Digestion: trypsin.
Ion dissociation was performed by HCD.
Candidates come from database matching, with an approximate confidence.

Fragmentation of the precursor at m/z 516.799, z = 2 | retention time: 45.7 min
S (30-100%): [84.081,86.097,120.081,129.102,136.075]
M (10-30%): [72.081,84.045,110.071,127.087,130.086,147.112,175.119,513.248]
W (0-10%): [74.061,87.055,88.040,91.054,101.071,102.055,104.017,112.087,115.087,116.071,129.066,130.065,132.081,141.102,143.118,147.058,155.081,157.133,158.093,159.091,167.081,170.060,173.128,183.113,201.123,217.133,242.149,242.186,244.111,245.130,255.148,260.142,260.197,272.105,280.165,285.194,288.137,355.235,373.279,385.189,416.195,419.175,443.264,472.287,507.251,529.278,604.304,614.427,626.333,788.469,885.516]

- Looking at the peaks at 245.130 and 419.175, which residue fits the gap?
  A difference of 174.045 is observed; it matches cysteine (C) with propionamide, residue mass 174.046.

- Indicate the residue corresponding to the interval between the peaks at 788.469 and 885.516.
  The observed gap, 97.047, agrees with the residue mass of proline (P), 97.053.

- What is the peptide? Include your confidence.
  FPC(+71.04)IQIIK
Confidence: highly likely, 90%

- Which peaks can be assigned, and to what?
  [(147.112, "y(1)"), (260.197, "y(2)"), (373.279, "y(3)"), (614.427, "y(5)"), (788.469, "y(6)"), (885.516, "y(7)"), (443.264, "y(7) 2+"), (245.130, "b(2)"), (419.175, "b(3)"), (129.102, "y(1)-H2O"), (130.086, "y(1)-NH3"), (242.186, "y(2)-H2O"), (217.133, "a(2)"), (242.149, "internal IQ"), (244.111, "internal PC(+71.04)-CO"), (260.142, "internal C(+71.04)I-CO"), (272.105, "internal PC(+71.04)"), (288.137, "internal C(+71.04)I"), (355.235, "internal IQI"), (385.189, "internal PC(+71.04)I"), (416.195, "internal C(+71.04)IQ"), (513.248, "internal PC(+71.04)IQ"), (529.278, "internal C(+71.04)IQI"), (626.333, "internal PC(+71.04)IQI"), (84.045, "imm. Q-NH3"), (84.081, "imm. K-NH3"), (86.097, "imm. L/I"), (101.071, "imm. Q"), (120.081, "imm. F")]